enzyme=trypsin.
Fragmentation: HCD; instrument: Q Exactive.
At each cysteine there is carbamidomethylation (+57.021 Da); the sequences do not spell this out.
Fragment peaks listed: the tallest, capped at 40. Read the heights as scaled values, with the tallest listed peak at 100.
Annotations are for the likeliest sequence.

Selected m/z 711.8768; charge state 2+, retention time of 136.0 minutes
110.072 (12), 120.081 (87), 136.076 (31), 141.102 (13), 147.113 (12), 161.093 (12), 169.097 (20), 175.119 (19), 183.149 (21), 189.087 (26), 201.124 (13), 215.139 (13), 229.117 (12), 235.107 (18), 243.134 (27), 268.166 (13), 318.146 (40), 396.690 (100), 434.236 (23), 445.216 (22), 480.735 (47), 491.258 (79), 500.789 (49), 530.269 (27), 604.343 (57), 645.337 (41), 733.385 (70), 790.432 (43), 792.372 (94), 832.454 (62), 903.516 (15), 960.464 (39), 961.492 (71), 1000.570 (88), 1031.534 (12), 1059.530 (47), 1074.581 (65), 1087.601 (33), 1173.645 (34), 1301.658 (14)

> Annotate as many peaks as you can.
147.113 = y1 | 790.432 = y7 | 903.516 = y8 | 1000.570 = y9 | 500.789 = y9(2+) | 1087.601 = y10 | 189.087 = b2 | 318.146 = b3-H2O | 161.093 = a2 | 120.081 = imm F

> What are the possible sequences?
* STFSPISDINLTK (almost certain, 99%)

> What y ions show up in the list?
y1, y7, y8, y9 and y10.

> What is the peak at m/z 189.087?
m/z 189.087 is b2: the first 2 residues (ST), charge 1+.